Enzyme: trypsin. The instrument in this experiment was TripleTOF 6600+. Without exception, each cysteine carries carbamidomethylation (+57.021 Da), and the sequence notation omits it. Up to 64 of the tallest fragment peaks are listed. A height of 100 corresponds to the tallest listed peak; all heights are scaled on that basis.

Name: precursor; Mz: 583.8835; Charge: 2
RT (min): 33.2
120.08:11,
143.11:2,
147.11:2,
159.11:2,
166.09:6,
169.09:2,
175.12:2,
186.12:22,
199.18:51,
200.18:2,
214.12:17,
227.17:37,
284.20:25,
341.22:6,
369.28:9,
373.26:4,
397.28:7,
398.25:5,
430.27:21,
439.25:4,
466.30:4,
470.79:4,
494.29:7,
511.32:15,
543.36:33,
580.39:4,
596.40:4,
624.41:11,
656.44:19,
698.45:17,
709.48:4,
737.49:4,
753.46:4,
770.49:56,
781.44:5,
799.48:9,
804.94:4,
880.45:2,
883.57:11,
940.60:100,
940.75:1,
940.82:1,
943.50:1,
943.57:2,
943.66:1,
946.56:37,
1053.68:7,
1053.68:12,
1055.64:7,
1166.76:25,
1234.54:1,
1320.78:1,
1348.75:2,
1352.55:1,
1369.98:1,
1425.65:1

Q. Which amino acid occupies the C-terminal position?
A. Arginine [R].

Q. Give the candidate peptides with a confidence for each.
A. ILGINLIGVVR [99%]

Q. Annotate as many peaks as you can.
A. 175.12 = y1, 430.27 = y4, 543.36 = y5, 656.44 = y6, 770.49 = y7, 883.57 = y8, 940.60 = y9, 470.79 = y9(2+), 1053.68 = y10, 227.17 = b2, 284.20 = b3, 397.28 = b4, 511.32 = b5, 624.41 = b6, 737.49 = b7, 753.46 = y7-NH3, 494.29 = b5-NH3, 199.18 = a2, 1166.76 = precursor, 341.22 = internal-INL